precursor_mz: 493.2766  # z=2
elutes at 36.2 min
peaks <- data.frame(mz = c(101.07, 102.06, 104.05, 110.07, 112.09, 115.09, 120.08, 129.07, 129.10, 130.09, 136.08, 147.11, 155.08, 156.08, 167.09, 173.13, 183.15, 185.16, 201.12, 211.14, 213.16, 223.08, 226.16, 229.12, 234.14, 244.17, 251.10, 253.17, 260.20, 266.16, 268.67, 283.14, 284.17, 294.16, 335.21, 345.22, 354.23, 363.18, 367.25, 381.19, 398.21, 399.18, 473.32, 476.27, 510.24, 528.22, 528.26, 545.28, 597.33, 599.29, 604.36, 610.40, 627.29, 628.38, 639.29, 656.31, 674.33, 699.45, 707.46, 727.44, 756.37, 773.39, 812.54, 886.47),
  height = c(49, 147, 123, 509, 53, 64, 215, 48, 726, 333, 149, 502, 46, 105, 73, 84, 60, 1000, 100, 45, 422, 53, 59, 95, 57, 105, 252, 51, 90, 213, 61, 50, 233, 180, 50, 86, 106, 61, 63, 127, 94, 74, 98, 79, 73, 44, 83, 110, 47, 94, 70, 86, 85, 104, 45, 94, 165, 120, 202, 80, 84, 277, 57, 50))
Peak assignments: y1 = 147.11, y2 = 284.17, y3 = 398.21, y4 = 545.28, y5 = 674.33, y6 = 773.39, y7 = 886.47, b2 = 213.16, y1-H2O = 129.10, y1-NH3 = 130.09, y2-H2O = 266.16, y3-NH3 = 381.19, y4-NH3 = 528.26, y5-H2O = 656.31, y6-NH3 = 756.37, a2 = 185.16, int VE-CO = 201.12, int VE = 229.12, int FNH = 399.18, int EFNH = 528.22, immonium E = 102.06, immonium H = 110.07, immonium F = 120.08
Candidate: VLVEFNHK [0.99]
Molecular formula: C46H72N12O12; Monoisotopic mass: 984.5393 Da; Precursor error: -0.6 ppm; Explained intensity: 62%; Bonds covered: 7 of 7; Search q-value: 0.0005; Protein: COMM domain-containing protein 10 (Commd10, Q8JZY2); Protein's organism: Mus musculus; Observed mass: 984.539 Da

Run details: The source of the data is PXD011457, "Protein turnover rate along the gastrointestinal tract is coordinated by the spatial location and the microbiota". Species: Mus musculus. The proteins were cleaved with trypsin. MS/MS fragmentation: HCD.